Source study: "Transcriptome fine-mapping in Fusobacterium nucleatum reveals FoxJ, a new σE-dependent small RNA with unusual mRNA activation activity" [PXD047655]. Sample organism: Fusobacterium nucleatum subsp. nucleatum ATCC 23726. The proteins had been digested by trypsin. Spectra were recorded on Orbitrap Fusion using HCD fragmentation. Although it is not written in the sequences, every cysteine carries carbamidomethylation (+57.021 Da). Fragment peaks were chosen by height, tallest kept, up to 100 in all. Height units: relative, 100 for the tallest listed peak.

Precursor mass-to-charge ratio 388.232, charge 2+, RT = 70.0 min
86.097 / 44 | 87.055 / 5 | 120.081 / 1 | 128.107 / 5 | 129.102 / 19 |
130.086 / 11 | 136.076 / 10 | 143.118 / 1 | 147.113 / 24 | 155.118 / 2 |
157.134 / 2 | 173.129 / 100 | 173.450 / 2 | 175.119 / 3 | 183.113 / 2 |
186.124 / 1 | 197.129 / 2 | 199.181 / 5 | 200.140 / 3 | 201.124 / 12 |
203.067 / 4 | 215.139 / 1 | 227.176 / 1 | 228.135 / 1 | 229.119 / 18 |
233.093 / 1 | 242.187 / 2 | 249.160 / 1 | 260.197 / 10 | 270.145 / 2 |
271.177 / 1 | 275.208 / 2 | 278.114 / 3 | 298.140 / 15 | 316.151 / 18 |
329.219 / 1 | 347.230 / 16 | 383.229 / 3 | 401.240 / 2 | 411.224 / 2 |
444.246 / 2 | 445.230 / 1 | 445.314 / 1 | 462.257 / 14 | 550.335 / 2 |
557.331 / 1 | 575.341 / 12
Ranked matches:
1) SLIDSLK: 99%
Theoretical neutral mass: 774.4487 Da
Share of listed intensity explained: 85%
Protein: Septum site-determining protein MinD (minD, D5RC51)
Position in protein: 105-111
Measured neutral mass: 774.449 Da
Annotated peaks: 86.097 imm L/I; 129.102 y1-H2O+; 130.086 y1-NH3+; 147.113 y1+; 173.129 a2+; 183.113 b2-H2O+; 199.181 internal LI-CO; 201.124 b2+; 203.067 internal DS; 227.176 internal LI; 229.119 internal ID; 242.187 y2-H2O+; 260.197 y2+; 298.140 internal IDS-H2O; 316.151 internal IDS; 329.219 y3-H2O+; 347.230 y3+; 411.224 b4-H2O+; 444.246 y4-H2O+; 445.230 y4-NH3+; 462.257 y4+; 557.331 y5-H2O+; 575.341 y5+